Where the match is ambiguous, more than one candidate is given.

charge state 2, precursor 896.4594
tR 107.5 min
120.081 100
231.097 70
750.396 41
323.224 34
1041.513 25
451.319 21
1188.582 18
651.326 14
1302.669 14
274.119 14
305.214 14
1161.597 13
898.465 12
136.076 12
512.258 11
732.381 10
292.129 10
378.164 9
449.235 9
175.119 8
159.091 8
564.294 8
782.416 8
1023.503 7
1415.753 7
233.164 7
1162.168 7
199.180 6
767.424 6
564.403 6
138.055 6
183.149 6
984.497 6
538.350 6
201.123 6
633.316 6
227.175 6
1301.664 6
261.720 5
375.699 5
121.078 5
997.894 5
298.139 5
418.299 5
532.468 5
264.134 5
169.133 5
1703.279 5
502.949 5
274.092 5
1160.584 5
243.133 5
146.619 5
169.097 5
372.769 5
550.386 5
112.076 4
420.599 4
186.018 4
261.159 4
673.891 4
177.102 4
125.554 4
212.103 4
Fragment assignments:
231.097: y2
378.164: y3
564.294: b3
651.326: b4
750.396: b5
984.497: b7
1041.513: b8
1188.582: b9
1301.664: b10
633.316: b4-H2O
732.381: b5-H2O
1023.503: b8-H2O
1160.584: a9
199.180: internal-LL-CO
227.175: internal-LL
233.164: internal-FL-CO
261.159: internal-FL
274.119: internal-FSG-H2O
292.129: internal-FSG
120.081: immonium F
305.214: whole tag
Candidate peptides:
- [TMTpro]-GSDSVFSGFLLFPD	99%
Calculated mass: 1790.9052 Da | Error: -0.5 ppm | Cleavages seen: 9 of 13 | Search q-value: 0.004 | Protein: Complement C1q subcomponent subunit C (C1QC, P02747) | Position in protein: 232-245 | Termini: one end was not made by the enzyme

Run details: The specimen is from Homo sapiens. Peptides were generated by digestion with trypsin. The instrument in this experiment was Orbitrap Exploris 480; ions were fragmented by HCD.